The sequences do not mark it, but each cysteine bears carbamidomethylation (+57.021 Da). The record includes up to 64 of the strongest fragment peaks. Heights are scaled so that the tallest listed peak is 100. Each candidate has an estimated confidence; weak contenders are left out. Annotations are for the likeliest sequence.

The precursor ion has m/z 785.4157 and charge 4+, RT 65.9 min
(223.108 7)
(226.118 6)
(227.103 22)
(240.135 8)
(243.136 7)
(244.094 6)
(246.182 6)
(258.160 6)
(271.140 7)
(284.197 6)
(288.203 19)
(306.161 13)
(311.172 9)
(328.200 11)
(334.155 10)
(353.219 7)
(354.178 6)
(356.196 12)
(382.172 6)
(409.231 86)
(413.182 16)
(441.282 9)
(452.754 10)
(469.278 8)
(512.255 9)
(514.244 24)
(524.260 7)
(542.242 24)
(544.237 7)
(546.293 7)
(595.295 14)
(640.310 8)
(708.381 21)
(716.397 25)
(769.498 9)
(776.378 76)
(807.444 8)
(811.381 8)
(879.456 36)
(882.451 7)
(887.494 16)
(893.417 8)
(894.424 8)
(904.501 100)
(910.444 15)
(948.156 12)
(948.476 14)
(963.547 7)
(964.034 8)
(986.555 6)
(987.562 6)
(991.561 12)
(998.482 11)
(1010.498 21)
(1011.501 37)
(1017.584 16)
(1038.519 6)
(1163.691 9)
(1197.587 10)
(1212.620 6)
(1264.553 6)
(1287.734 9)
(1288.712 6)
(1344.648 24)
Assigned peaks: 409.231 y3+ +PHR; 524.260 y4+ +D; 595.295 y5+ +A; 708.381 y6+ +L; 807.444 y7+ +V; 904.501 y8+ +P; 452.754 y8++; 1017.584 y9+ +L; 356.196 b5+; 469.278 b6+ +L; 998.482 b11+; 1212.620 b13+ +LT; 328.200 a5+; 441.282 a6+; 271.140 internal-GNV; 284.197 internal-GLL; 413.182 internal-PEW; 640.310 internal-PEWVQ
Candidate peptides:
#1 AGGGLLVDDAELTPEWVQGNVLPVLADPHR (90%)
Chemical formula: C140H220N38O44
Precursor error: +6.1 ppm
Bond coverage: 11 of 29
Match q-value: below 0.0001
Organism: Streptomyces peucetius
Residues whose order the peaks leave open: A1-L5, V7-E11, L12-T13, P14-V21, P28-R30

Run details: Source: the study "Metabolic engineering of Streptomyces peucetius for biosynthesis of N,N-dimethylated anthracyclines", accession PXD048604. The biological source of the sample is Streptomyces peucetius subsp. caesius. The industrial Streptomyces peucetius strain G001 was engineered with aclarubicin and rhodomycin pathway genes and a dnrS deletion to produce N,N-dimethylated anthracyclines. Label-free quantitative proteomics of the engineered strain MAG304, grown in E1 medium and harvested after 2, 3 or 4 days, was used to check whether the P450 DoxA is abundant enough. The protease used was trypsin. The fragmentation method was HCD, and the measurements were made on Q Exactive HF.